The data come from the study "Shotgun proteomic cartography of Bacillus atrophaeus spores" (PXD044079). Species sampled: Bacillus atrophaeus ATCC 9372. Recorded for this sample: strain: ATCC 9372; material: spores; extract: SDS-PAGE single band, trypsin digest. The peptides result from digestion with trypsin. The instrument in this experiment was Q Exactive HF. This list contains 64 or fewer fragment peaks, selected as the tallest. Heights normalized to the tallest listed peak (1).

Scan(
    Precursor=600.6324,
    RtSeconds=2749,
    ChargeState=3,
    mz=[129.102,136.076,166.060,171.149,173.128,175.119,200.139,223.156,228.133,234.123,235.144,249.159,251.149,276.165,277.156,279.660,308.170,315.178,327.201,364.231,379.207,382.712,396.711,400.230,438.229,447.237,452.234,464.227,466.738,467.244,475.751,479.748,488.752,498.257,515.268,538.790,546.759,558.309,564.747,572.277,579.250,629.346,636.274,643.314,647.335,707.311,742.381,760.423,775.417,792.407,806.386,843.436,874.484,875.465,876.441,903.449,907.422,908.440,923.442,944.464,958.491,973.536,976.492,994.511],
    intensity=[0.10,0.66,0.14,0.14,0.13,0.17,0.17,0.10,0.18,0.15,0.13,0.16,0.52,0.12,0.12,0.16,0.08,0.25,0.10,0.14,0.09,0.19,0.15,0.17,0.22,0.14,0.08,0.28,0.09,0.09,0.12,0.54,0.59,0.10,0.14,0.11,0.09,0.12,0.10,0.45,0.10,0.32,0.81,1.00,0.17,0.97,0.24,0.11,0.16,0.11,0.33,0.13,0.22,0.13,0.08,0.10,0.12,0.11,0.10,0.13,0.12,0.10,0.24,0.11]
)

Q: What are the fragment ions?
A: 643.31 [y7-CH4SO], 707.31 [y7], 636.27 [y6], 136.08 [immonium Y], 488.75 [b9-H2O²⁺], 251.15 [b2], 572.28 [y6-CH4SO], 806.39 [y8], 629.35 [b6], 464.23 [y4], 315.18 [b6²⁺], 742.38 [y8-CH4SO], 976.49 [b9-H2O], 438.23 [b8-H2O²⁺], 228.13 [int. VAG], 400.23 [y4-CH4SO], 175.12 [y1], 279.66 [b5²⁺], 396.71 [b7²⁺], 364.23 [b3], 447.24 [b8²⁺], 875.47 [b8-H2O], 558.31 [b5], 907.42 [y9], 994.51 [b9], 792.41 [b7], 223.16 [a2], 579.25 [y5], 379.21 [int. IGHA], 308.17 [int. HIG]

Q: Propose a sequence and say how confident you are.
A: LHIGHAYTTVAGDAM[+15.9949]AR (firm)

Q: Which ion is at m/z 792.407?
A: At m/z 792.407: b7, corresponding to the first 7 residues (LHIGHAY), charge 1+.

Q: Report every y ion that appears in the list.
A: y1, y4, y5, y6, y7, y8 and y9.

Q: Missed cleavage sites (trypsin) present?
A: Zero.